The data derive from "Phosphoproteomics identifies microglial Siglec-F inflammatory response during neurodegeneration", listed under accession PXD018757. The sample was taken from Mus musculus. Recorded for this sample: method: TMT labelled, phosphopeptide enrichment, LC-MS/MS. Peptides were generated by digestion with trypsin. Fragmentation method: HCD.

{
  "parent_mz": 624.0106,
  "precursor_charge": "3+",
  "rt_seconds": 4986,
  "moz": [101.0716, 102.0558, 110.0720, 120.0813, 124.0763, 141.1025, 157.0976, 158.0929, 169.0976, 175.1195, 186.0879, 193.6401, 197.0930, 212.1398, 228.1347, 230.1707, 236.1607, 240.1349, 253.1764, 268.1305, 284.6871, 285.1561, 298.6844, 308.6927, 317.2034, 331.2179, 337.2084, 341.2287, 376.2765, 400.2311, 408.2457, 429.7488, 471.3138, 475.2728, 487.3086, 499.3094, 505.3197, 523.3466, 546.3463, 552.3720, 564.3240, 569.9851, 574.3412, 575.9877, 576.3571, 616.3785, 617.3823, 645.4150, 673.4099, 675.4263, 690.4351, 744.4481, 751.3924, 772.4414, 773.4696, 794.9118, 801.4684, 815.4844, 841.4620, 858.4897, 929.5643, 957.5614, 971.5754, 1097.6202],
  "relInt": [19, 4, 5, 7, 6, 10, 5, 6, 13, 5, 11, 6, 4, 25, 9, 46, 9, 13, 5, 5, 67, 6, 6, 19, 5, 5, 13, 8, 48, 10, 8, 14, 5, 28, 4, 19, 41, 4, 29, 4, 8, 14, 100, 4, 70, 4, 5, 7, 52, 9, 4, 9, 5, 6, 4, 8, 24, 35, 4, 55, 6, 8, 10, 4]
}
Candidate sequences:
1. [+229.1629]-TSGVVQGVAS[+79.9663]VAEK[+229.1629] (99%)
Elemental formula: C72[13C]8H139N18[15N]2O28P | Mass error: +4.6 ppm | Bonds covered: 11 of 13 | Protein's organism: Mus musculus | Observed mass: 1869.010 Da
Ion assignments: 376.2765: y1 +K[+229.1629], 505.3197: y2 +E, 576.3571: y3 +A, 675.4263: y4 +V, 331.2179: b1 +[+229.1629]-T, 475.2728: b3 +SG, 574.3412: b4 +V, 673.4099: b5 +V, 801.4684: b6 +Q, 858.4897: b7 +G, 957.5614: b8 +V, 487.3086: y2-H2O, 744.4481: y5-H3PO4, 815.4844: y6-H3PO4, 408.2457: y6-H3PO4^2, 971.5754: y8-H3PO4, 841.4620: b7-NH3, 1097.6202: b10-H3PO4, 546.3463: a4, 645.4150: a5, 773.4696: a6, 929.5643: a8, 157.0976: internal-GV, 158.0929: internal-QG-CO, 186.0879: internal-QG, 228.1347: internal-VQ, 285.1561: internal-VQG, 101.0716: imm Q, 102.0558: imm E, 230.1707: tag ion